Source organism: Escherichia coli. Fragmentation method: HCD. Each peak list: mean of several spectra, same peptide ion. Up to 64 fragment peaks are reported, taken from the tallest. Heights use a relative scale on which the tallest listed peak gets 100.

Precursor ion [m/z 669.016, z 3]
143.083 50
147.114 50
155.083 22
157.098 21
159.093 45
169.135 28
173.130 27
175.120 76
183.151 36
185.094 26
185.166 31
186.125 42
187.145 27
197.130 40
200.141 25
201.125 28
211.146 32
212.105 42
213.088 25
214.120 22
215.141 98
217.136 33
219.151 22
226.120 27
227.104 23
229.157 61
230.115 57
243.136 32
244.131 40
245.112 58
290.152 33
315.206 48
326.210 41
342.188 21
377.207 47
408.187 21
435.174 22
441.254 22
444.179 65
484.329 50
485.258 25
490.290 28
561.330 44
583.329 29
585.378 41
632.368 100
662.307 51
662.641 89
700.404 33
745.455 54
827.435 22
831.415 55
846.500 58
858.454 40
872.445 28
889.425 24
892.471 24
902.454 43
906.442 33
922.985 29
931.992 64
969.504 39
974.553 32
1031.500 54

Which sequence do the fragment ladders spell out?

The uncharged mass of the precursor at m/z 669.016 (3+) is 2004.026 Da.

y ions in order from the C-terminus, measured from water plus a proton (19.018):
y1 147.114: +128.096 = K
y3 377.207: +230.093 = perhaps E + T, or M + V (order unknown)
y4 490.290: +113.083 = L/I
y5 561.330: +71.040 = A
y6 632.368: +71.038 = A
y7 745.455: +113.087 = L/I
y8 846.500: +101.045 = T
y9 974.553: +128.053 = Q
Final y -> MH+: 1030.48 = an unassigned stretch

Reading from the N-terminal end, the b series starts at a proton (1.007):
b ion 143.083: +142.076 = a gap consistent with A + A
b ion 290.152: +147.069 = F
b ion 831.415: +541.263 = an unassigned stretch
b ion 902.454: +71.039 = A
b ion 1031.500: +129.046 = E

Putting the steps together: <142.076>F<541.263>AEQTLAAL<230.093>K. This is not a full sequence. Leu and Ile weigh the same, so both are written L.

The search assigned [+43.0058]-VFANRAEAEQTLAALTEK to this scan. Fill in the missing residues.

[+43.0058]-V weighs 142.074, for the gap of 142.076.
ANRAE weighs 541.261, for the gap of 541.263.
TE weighs 230.090, for the gap of 230.093.
The whole peptide comes to 2004.028 Da, against 2004.026 measured.

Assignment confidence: 99%
Peak assignments: 147.11 y1, 377.21 y3, 490.29 y4, 561.33 y5, 632.37 y6, 745.46 y7, 846.50 y8, 974.55 y9, 858.45 y16++, 931.99 y17++, 143.08 b1, 290.15 b2, 831.42 b7, 902.45 b8, 1031.50 b9, 922.99 y17-H2O++, 342.19 ANR internal